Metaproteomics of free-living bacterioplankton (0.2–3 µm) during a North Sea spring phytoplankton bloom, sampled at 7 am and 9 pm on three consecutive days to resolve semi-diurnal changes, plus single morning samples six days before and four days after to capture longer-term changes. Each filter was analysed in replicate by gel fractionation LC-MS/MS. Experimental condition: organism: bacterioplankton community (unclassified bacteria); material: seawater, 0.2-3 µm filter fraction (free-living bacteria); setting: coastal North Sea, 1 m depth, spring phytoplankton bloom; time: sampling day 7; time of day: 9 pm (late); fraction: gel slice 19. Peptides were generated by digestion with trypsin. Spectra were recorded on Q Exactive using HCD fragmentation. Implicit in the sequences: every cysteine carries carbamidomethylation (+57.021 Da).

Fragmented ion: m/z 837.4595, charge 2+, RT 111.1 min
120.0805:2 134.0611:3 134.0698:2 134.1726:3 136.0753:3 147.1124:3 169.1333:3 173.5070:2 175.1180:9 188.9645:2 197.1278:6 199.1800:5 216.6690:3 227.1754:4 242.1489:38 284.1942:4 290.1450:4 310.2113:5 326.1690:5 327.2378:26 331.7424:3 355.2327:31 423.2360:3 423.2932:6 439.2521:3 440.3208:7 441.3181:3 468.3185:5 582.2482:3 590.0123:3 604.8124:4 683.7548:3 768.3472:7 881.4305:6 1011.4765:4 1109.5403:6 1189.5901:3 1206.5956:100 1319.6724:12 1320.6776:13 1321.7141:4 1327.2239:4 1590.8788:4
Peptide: AGLIIPVEISVYEDR
Probability correct: 0.99
Could also be: n/a
Modified residues: none | Formula: C76H124N18O24 | Theoretical neutral mass: 1672.9036 Da | Matched intensity: 85% | Neutral mass: 1672.904 Da | Residues the ladder does not order: A1-L3, V7-E8, S10-V11, Y12-E13
Interpreted peaks:
  1206.5956 y10
  242.1489 b3
  355.2327 b4
  327.2378 a4
  1320.6776 y11 iso1
  1319.6724 y11
  175.1180 y1
  440.3208 a5
  768.3472 y6
  881.4305 y7
  197.1278 int PV
  1109.5403 y9
  423.2932 int IIPV
  310.2113 int IPV
  326.1690 int PVE
  468.3185 b5
  199.1800 int LI-CO
  227.1754 int LI
  290.1450 y2
  284.1942 int GLI
  582.2482 y4
  136.0753 Y immonium
  439.2521 int IPVE
  169.1333 int PV-CO